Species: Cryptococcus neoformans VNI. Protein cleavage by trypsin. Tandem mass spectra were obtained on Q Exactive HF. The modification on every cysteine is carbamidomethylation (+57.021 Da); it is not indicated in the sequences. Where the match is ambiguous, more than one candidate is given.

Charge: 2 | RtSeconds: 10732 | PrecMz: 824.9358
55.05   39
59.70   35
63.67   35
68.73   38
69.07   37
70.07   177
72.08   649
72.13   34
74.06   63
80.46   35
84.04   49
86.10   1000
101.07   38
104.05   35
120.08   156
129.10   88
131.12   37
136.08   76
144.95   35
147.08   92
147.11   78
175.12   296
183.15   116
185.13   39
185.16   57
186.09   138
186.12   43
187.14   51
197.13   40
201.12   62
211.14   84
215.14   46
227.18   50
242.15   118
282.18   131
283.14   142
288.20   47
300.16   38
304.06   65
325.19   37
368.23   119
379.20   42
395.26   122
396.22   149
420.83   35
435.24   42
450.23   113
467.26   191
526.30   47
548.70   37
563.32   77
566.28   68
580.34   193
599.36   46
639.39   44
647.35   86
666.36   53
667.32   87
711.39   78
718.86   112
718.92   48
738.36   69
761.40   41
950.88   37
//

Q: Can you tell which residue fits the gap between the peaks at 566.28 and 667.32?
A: The distance between the peaks is 101.04, which fits the residue mass of threonine (T), 101.05.

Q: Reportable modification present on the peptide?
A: Yes, the peptide has oxidation on M13.

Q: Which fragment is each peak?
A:
m/z 70.07: P immonium
m/z 74.06: T immonium
m/z 86.10: L/I immonium
m/z 104.05: M immonium
m/z 175.12: y1
m/z 183.15: internal PI-CO
m/z 185.13: internal IA
m/z 186.09: b2
m/z 201.12: internal LS
m/z 211.14: internal PI
m/z 282.18: internal PIA
m/z 283.14: b3
m/z 288.20: y2
m/z 325.19: internal NPI
m/z 368.23: a4
m/z 379.20: b4-NH3
m/z 395.26: internal PIAL
m/z 396.22: b4
m/z 435.24: y3
m/z 450.23: b5-NH3
m/z 467.26: b5
m/z 526.30: internal PIALM
m/z 563.32: b6-NH3
m/z 566.28: y4
m/z 580.34: b6
m/z 639.39: internal PIALML
m/z 667.32: y5
m/z 711.39: b7
m/z 738.36: y6
m/z 761.40: y7-CH4SO

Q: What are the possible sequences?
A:
#1 ANPIALMLSATMM[Oxidation]LR [very likely, 90%]
#2 ANPIALMLSATM[Oxidation]MLR [long shot, 5%]
The peaks do not settle the modification site.

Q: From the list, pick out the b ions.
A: b2, b3, b4, b5, b6 and b7.

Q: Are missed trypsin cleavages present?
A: Zero missed sites.

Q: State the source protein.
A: Isocitrate dehydrogenase [NAD] subunit 1, mitochondrial (CNAG_07851, J9VXW3), residues 317 to 331.